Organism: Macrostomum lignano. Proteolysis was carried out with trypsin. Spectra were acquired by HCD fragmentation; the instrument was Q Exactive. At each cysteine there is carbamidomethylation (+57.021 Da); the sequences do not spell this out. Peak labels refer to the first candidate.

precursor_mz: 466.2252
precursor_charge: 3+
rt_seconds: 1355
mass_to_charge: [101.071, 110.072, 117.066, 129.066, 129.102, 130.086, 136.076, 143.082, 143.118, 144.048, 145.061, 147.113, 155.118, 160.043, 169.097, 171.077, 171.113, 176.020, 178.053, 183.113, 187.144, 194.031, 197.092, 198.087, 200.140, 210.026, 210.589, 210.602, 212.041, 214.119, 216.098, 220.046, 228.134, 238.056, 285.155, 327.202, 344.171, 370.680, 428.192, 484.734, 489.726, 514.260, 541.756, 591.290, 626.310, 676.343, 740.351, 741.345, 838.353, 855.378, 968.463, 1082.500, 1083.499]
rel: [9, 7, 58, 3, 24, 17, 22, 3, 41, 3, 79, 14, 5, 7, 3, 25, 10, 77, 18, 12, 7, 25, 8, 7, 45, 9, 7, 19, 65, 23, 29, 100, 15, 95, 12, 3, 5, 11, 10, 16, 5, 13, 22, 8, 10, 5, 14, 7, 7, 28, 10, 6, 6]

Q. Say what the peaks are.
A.
147.113  y1 +K
626.310  y4 +CRY
740.351  y5 +N
370.680  y5²⁺
855.378  y6 +N[+0.9840]
428.192  y6²⁺
968.463  y7 +L
484.734  y7²⁺
1082.500  y8 +N
541.756  y8²⁺
591.290  y9²⁺ +V
145.061  b2 +SG
216.098  b3 +A
129.102  y1-H2O
130.086  y1-NH3
838.353  y6-NH3
198.087  b3-H2O
117.066  a2
228.134  internal GAV
285.155  internal AVN
327.202  internal VNL
136.076  imm Y
1083.499  y8 isotope

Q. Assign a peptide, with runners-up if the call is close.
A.
- SGAVNLN[+0.9840]NCRYK - very high

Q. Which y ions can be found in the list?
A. y1, y4, y5, y6, y7, y8 and y9.

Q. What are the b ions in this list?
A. b2 and b3.

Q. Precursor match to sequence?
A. Theoretical m/z 466.2261; mass error -2.0 ppm.

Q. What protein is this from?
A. WSC domain-containing protein (BOX15_Mlig032065g1, A0A267G580), residues 334 to 345 (other genes whose proteins hold it: 4).